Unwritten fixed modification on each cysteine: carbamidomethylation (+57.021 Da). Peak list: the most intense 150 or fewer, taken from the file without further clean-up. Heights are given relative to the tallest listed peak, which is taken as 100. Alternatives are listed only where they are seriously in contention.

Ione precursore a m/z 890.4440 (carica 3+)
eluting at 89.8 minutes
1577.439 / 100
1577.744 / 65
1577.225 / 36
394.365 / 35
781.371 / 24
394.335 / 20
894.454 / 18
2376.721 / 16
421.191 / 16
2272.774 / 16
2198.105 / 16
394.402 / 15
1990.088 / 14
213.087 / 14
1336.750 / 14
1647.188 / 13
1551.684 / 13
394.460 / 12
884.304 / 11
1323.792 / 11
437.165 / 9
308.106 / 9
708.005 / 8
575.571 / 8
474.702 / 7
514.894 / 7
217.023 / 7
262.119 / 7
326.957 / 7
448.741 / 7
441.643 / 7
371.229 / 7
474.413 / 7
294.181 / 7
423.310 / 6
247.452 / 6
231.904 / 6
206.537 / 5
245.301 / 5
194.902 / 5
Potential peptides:
* FCILVEGQPDIEFNLLGDISDFK	60%
Precursor neutral mass: 2668.310 Da
Assigned peaks:
y2	294.181
b2	308.106
b3	421.191
y7	781.371
y8	894.454

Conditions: Sample origin: Schistosoma mansoni. Experimental condition: material: esophageal fragment; time: adult, 45 days after mouse infection. Digestion: trypsin.